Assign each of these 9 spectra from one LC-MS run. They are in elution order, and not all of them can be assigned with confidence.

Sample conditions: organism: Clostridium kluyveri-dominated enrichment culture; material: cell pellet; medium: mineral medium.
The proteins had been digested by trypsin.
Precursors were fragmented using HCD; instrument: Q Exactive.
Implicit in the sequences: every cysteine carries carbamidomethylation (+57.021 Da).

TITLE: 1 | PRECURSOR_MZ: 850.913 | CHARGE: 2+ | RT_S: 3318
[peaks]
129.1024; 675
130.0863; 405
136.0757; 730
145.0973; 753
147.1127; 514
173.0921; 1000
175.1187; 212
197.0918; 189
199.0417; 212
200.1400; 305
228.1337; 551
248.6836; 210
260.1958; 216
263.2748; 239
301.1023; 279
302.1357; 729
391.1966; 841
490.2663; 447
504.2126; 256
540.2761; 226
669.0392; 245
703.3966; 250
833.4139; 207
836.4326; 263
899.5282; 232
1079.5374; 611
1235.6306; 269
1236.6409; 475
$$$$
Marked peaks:
147.1127  y1
260.1958  y2
703.3966  y6
1079.5374  y9
540.2761  y9^2
1235.6306  y11
173.0921  b2
302.1357  b3
129.1024  y1-H2O
130.0863  y1-NH3
504.2126  b5-H2O
145.0973  a2
136.0757  imm. Y
1236.6409  y11+i
Best candidate: TAEYGVFNDKDEALK at M+1
Match probability: 0.99
Mods: none
Chemical formula: C75H114N18O27
Matched intensity: 62%

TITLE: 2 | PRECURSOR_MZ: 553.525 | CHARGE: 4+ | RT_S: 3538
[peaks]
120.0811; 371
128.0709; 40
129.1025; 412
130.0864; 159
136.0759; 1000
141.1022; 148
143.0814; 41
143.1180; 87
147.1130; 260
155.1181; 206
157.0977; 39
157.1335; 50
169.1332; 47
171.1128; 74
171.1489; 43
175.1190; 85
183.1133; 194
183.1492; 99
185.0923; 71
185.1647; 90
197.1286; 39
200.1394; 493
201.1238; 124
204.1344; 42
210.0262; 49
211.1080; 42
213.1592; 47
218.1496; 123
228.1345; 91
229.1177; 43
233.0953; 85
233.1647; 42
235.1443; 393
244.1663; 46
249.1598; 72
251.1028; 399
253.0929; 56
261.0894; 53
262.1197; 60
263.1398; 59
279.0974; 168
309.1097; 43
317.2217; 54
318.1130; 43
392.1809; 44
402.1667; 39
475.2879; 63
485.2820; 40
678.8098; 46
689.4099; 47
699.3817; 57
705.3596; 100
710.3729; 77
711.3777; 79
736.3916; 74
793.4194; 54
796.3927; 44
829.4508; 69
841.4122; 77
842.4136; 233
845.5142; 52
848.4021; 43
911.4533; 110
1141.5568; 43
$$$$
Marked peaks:
147.1130  y1
218.1496  y2
475.2879  y5
699.3817  y7
911.4533  y9
1141.5568  y11
796.3927  y15^2
228.1345  b2
129.1025  y1-H2O
130.0864  y1-NH3
201.1238  y2-NH3
211.1080  b2-NH3
200.1394  a2
392.1809  int IDY
136.0759  imm. Y
Best candidate: NIDYIVVDHTEPDHSGSIAK at M+1
Match probability: 0.90
Mods: none
Chemical formula: C96H148N26O34
Matched intensity: 40%

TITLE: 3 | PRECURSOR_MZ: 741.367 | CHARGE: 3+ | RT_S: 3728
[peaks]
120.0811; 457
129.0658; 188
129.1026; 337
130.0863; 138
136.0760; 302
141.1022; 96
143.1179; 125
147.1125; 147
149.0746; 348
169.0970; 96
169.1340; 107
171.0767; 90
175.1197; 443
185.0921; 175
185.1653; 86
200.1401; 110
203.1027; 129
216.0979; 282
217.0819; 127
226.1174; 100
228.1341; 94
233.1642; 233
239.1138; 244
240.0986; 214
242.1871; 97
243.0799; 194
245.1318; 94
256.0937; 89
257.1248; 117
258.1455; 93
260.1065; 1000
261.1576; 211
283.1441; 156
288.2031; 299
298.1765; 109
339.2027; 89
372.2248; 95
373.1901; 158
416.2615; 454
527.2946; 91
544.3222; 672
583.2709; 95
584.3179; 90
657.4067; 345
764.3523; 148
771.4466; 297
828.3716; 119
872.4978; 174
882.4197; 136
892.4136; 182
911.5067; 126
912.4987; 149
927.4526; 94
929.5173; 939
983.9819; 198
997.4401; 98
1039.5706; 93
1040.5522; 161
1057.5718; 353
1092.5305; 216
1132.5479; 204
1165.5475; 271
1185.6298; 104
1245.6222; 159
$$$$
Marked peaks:
175.1197  y1
288.2031  y2
416.2615  y3
544.3222  y4
657.4067  y5
771.4466  y6
872.4978  y7
929.5173  y8
1057.5718  y9
1185.6298  y10
527.2946  y4-NH3
911.5067  y8-H2O
912.4987  y8-NH3
1039.5706  y9-H2O
1040.5522  y9-NH3
584.3179  y10-H2O^2
Best candidate: M[+15.9949]QINTNTSEQQGTNIQQLR at M+2
Match probability: 0.90
Mods: oxidation on M1
Chemical formula: C88H150N30O35S
Matched intensity: 36%

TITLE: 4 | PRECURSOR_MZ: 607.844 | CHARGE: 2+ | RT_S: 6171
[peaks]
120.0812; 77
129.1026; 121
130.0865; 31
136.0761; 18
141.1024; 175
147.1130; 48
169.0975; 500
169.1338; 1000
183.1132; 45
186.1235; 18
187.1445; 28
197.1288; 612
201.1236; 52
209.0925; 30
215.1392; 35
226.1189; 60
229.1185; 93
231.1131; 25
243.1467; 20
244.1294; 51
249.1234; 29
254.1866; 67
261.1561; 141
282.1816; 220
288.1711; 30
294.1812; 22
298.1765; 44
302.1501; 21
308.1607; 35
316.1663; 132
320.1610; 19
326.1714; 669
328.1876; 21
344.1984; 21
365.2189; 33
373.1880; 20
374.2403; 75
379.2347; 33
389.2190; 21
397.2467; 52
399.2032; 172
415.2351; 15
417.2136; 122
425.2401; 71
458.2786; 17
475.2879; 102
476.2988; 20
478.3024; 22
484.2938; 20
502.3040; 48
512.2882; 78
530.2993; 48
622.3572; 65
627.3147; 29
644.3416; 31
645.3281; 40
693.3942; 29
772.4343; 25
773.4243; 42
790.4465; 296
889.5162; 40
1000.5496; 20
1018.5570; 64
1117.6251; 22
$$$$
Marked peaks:
147.1130  y1
261.1561  y2
374.2403  y3
475.2879  y4
622.3572  y5
693.3942  y6
790.4465  y7
889.5162  y8
1018.5570  y9
1117.6251  y10
197.1288  b2
326.1714  b3
425.2401  b4
129.1026  y1-H2O
130.0865  y1-NH3
243.1467  y2-H2O
244.1294  y2-NH3
772.4343  y7-H2O
773.4243  y7-NH3
1000.5496  y9-H2O
308.1607  b3-H2O
169.1338  a2
298.1765  a3
397.2467  a4
141.1024  int PA-CO
169.0975  int PA
187.1445  int TL-CO
201.1236  int VE-CO
215.1392  int TL
229.1185  int VE
231.1131  int FT-H2O
249.1234  int FT
302.1501  int AFT-H2O
316.1663  int PAF
320.1610  int AFT
328.1876  int VEV
415.2351  int VPAF
417.2136  int PAFT
530.2993  int PAFTL
644.3416  int PAFTLN
120.0812  imm. F
Best candidate: PVEVPAFTLNK
Match probability: 0.99
Mods: none
Chemical formula: C57H91N13O16
Matched intensity: 82%

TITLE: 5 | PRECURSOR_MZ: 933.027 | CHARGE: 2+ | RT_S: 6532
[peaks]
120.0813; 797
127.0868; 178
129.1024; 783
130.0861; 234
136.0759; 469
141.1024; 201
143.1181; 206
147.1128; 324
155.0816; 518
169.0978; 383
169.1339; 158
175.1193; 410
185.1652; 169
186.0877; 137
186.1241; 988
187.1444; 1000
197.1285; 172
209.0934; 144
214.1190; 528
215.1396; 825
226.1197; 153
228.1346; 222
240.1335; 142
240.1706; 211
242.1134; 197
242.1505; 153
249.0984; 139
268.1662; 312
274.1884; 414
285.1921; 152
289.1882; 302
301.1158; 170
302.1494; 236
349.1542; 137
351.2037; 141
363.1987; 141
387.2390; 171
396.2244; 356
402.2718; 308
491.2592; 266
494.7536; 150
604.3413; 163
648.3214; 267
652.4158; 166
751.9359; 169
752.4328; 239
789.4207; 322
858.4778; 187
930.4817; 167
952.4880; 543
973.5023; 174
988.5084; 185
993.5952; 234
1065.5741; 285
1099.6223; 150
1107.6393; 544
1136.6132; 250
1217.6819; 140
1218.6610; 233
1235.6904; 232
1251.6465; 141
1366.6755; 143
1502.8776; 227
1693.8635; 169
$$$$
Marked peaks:
147.1128  y1
289.1882  y3
402.2718  y4
652.4158  y6
993.5952  y9
1107.6393  y11
1235.6904  y12
751.9359  y15^2
215.1396  b2
129.1024  y1-H2O
130.0861  y1-NH3
1218.6610  y12-NH3
197.1285  b2-H2O
187.1444  a2
268.1662  int PGI
302.1494  int FPG
396.2244  int PGIQ
120.0813  imm. F
752.4328  y15^2+i
Best candidate: TIFPGIQGGPLMHIIAAK at M+1
Match probability: 0.99
Mods: none
Chemical formula: C87H142N22O21S
Matched intensity: 41%

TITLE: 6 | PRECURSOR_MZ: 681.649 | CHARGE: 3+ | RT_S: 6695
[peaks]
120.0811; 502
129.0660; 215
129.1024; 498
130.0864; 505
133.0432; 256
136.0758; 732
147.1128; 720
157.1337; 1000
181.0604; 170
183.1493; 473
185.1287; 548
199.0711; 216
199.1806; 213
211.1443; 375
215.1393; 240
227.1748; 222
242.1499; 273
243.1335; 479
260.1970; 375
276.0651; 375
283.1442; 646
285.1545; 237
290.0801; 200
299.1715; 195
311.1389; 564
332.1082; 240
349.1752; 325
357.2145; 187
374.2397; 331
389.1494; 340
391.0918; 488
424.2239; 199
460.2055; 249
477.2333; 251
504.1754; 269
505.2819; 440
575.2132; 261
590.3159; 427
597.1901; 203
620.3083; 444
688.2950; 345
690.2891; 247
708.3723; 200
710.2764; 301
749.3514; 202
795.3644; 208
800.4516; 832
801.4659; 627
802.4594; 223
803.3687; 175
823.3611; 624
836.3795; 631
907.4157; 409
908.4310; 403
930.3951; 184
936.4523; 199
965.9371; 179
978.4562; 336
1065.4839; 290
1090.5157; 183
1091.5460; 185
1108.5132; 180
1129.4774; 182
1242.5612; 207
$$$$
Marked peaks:
147.1128  y1
260.1970  y2
374.2397  y3
505.2819  y4
620.3083  y5
749.3514  y6
836.3795  y7
907.4157  y8
978.4562  y9
185.1287  b2
597.1901  b5
710.2764  b6
823.3611  b7
936.4523  b8
1065.4839  b9
129.1024  y1-H2O
130.0864  y1-NH3
357.2145  y3-NH3
157.1337  a2
795.3644  a7
332.1082  int SED
133.0432  imm. C(cam)
Best candidate: LADCDLIIEAASEDMNIK and a sodium ion in place of a proton (+21.982 Da), position not fixed by the fragments
Match probability: 0.90

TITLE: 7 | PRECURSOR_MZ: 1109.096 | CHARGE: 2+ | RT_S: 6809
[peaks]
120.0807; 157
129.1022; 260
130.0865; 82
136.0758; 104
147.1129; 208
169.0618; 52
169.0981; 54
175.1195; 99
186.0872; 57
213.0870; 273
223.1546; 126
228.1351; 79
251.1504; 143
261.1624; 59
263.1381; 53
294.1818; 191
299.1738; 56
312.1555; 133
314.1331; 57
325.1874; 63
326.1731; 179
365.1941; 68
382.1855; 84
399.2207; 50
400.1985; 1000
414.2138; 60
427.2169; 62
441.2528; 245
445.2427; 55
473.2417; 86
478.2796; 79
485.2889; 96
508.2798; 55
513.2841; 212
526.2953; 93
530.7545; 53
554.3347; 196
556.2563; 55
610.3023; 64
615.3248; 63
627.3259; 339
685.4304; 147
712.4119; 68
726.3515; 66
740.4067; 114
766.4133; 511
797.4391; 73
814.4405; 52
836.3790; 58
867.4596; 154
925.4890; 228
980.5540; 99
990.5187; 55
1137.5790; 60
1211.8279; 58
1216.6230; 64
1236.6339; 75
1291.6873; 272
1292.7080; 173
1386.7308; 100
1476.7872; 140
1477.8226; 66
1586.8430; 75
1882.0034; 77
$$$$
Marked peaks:
147.1129  y1
294.1818  y2
441.2528  y3
554.3347  y4
766.4133  y6
867.4596  y7
980.5540  y8
1291.6873  y11
1476.7872  y13
263.1381  b2
400.1985  b3
513.2841  b4
627.3259  b5
740.4067  b6
797.4391  b7
925.4890  b8
1137.5790  b10
1236.6339  b11
129.1022  y1-H2O
130.0865  y1-NH3
382.1855  b3-H2O
610.3023  b5-NH3
485.2889  a4
712.4119  a6
186.0872  int GQ
213.0870  int PD
223.1546  int HL-CO
228.1351  int LN
251.1504  int HL
261.1624  int IF
299.1738  int IGQ
312.1555  int PDV
314.1331  int TPD
326.1731  int PDI
365.1941  int HLN
414.2138  int YHL
427.2169  int LTPD
473.2417  int PDIF
478.2796  int HLNI
120.0807  imm. F
136.0758  imm. Y
Best candidate: VYHLNIGQPDVLTPDIFFK at M+1
Match probability: 0.99
Mods: none
Chemical formula: C106H158N24O28
Matched intensity: 80%

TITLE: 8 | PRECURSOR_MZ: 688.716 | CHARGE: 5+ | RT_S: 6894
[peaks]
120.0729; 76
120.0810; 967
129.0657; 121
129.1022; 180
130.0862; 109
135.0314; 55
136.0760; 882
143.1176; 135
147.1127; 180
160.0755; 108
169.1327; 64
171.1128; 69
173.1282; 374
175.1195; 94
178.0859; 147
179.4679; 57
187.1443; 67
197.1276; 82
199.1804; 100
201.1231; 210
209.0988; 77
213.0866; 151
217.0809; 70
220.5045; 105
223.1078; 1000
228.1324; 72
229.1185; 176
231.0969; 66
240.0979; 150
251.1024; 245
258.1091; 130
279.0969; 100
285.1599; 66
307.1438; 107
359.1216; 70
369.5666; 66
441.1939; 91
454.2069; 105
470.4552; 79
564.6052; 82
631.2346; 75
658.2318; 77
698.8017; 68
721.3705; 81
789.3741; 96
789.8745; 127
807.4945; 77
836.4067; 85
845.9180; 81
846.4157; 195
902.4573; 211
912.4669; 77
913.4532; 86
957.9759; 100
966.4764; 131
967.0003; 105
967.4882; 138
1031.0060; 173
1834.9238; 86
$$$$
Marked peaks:
147.1127  y1
307.1438  y2
454.2069  y3
789.3741  y12^2
845.9180  y13^2
902.4573  y14^2
966.4764  y15^2
1031.0060  y16^2
251.1024  b2
658.2318  b5
129.1022  y1-H2O
130.0862  y1-NH3
957.9759  y15-NH3^2
223.1078  a2
173.1282  int TV-CO
201.1231  int TV
213.0866  int ET-H2O
217.0809  int SE
229.1185  int VE
231.0969  int ET
240.0979  int EQ-H2O
258.1091  int EQ
279.0969  int YD
359.1216  int DEN
120.0810  imm. F
136.0760  imm. Y
789.8745  y12^2+i
846.4157  y13^2+i
Best candidate: SYYDENFEETVEQILSEHKLDREEFCK at M+2
Match probability: 0.80
Alternatives: SYYDEN[+0.9840]FEETVEQILSEHKLDREEFCK at M+1 (0.05)

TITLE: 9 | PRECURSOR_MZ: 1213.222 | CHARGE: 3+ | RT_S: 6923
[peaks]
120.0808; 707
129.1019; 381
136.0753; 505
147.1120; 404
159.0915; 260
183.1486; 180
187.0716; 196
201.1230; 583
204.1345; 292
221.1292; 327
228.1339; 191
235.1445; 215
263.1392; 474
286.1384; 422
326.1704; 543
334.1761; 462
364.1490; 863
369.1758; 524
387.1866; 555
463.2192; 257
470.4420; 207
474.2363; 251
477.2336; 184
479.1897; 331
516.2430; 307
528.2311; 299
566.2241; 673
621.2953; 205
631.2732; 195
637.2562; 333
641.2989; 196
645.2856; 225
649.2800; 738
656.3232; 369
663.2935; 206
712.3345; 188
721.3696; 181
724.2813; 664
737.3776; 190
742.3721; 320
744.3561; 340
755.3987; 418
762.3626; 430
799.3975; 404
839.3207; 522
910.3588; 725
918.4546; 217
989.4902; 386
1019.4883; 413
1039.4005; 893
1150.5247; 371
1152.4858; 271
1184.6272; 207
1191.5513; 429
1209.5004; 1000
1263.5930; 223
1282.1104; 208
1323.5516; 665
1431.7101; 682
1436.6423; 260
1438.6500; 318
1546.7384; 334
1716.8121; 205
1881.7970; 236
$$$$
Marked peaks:
147.1120  y1
204.1345  y2
479.1897  y4
566.2241  y5
637.2562  y6
724.2813  y7
839.3207  y8
910.3588  y9
1039.4005  y10
1152.4858  y11
1209.5004  y12
1323.5516  y13
1436.6423  y14
187.0716  b2
286.1384  b3
387.1866  b4
649.2800  b6
762.3626  b7
129.1019  y1-H2O
1716.8121  y32-H2O^2
369.1758  b4-H2O
516.2430  b5-H2O
631.2732  b6-H2O
744.3561  b7-H2O
201.1230  int VT
228.1339  int LN
235.1445  int VY-CO
263.1392  int VY
326.1704  int DLP
334.1761  int VYA
364.1490  int TFD
463.2192  int DVTF
477.2336  int TFDL
528.2311  int PIDSD
656.3232  int PIDSDK
120.0808  imm. F
136.0753  imm. Y
Best candidate: ADVTFDLPIDSDKVYASDFTLNGIEADSASCDGK at M+1
Match probability: 0.98
Mods: only the fixed ones
Chemical formula: C156H238N38O60S
Matched intensity: 69%